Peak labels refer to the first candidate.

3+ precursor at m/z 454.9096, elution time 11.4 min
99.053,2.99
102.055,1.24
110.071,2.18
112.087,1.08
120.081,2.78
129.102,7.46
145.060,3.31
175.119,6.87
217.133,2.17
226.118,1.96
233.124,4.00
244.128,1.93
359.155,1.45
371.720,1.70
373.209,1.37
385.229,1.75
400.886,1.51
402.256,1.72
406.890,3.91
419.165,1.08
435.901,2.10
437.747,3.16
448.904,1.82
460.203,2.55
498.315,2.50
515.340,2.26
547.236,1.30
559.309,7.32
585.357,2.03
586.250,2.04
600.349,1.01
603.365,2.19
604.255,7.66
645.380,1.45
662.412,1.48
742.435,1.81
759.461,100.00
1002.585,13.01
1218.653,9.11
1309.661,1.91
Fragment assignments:
175.119	y1 +R
402.256	y3 +AR
515.340	y4 +L
662.412	y5 +F
759.461	y6 +P
437.747	y7(2+) +D
1002.585	y8 +K
559.309	y9(2+) +D
373.209	y9(3+)
1218.653	y10 +T
406.890	y10(3+)
435.901	y11(3+) +S
145.060	b2 +GS
604.255	b6
385.229	y3-NH3
498.315	y4-NH3
645.380	y5-NH3
742.435	y6-NH3
371.720	y6-NH3(2+)
586.250	b6-H2O
448.904	prec-H2O(3+)
244.128	int DK
359.155	int DKD
460.203	int TDKD
112.087	imm. R-NH3
120.081	imm. F
Call: GSTDKDPFLARR
How sure: near certain
Formula: C58H95N19O19
Mass error: +1.3 ppm
Explained intensity: 85%
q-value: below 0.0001
Source protein: GDP-mannose transporter (SMACR_05370, A0A8S8ZNF1)
Residues: 18-29
Protein's organism: Sordaria macrospora
Measured neutral mass: 1361.707 Da
Order taken from the database: A10-R11

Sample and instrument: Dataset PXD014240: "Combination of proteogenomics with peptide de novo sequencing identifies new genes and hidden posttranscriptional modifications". Source species: Sordaria macrospora. Conditions of this sample: strain: R19027 (wild type); genotype: wild type; genome: PRJNA391581; material: mycelium; time: 7 days; medium: BMM liquid medium; method: trypsin digestion, pH 8. The peptides result from digestion with trypsin.